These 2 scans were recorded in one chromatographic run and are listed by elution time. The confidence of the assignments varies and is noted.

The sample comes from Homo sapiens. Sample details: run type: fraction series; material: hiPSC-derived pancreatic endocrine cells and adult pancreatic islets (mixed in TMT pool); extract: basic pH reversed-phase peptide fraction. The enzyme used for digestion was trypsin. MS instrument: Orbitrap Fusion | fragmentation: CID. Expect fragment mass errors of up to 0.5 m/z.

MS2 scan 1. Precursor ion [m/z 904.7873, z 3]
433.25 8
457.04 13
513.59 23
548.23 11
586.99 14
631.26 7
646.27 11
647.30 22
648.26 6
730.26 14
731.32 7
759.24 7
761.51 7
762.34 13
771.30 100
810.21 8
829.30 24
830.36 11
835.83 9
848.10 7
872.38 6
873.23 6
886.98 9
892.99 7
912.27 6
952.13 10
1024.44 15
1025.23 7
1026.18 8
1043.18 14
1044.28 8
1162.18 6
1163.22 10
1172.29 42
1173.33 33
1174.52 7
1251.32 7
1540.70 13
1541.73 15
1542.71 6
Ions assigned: y_12++ = 771.30; b_10+ = 1172.29; b_10+ isotope = 1173.33; b_7+ = 829.30; y_7++ = 513.59; y_4+ = 647.30; b_18-H2O++ = 1024.44; b_10++ = 586.99; b_6+ = 730.26; y_12-NH3++ or y_12-H2O++ = 762.34; y_12+ or b_13-H2O+ = 1540.70; y_3+ = 548.23; b_7+ isotope = 830.36; b_17++ = 952.13; y_13++ = 835.83; y_2+ = 433.25; y_5+ = 810.21; b_6+ isotope = 731.32; b_5+ = 631.26; y_4+ isotope = 648.26; b_8-H2O+ = 912.27
Candidate peptides:
1. [TMT6plex]-GGSEAVVTLEPC[Carbamidomethyl]EGADTYVN[Deamidated]GK[TMT6plex] (90%)
Modified residues: a TMT 6/10/11-plex tag on the N-terminus, carbamidomethylation on C12, deamidation on N20 and a TMT 6/10/11-plex tag on K22
Calculated mass: 2711.3366 Da
Precursor mass error: +1.3 ppm
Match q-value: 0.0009
Precursor neutral mass: 2711.340 Da
Stretches of unproven order: G1-A5, T8-L9, P11-A15, D16-T17, G21-K22

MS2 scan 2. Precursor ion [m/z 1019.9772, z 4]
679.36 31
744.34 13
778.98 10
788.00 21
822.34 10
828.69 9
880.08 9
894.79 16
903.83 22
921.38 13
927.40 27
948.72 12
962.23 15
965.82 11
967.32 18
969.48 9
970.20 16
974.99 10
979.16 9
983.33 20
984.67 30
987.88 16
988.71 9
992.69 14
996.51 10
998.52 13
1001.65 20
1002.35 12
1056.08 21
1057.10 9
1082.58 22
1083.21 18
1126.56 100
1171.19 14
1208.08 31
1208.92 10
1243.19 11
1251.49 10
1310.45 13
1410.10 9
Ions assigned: y_20++ or y_30+++ = 1126.56; y_18+++ = 679.36; y_21++ = 1208.08; b_7+ = 927.40; b_8+ = 1056.08; y_19++ or y_29+++ = 1083.21; y_17++ = 970.20; b_9+ = 1171.19; y_16++ = 921.38; y_11+ = 1243.19; y_22++ = 1251.49; b_8+ isotope = 1057.10
Candidate peptides:
1. [TMT6plex]-ATPAEEVEDSNDSSYSEPPDVQQQLNHYQSAALAR via the M+1 peak (40%)
2. [TMT6plex]-ATPAEEVEDSN[Deamidated]DSSYSEPPDVQQQLNHYQSAALAR (35%)
3. [TMT6plex]-ATPAEEVEDSNDSSYSEPPDVQQQLN[Deamidated]HYQSAALAR (5%)
Deamidation and a 13C precursor both add about 1 Da.
Precursor neutral mass: 4075.880 Da (M+1 peak)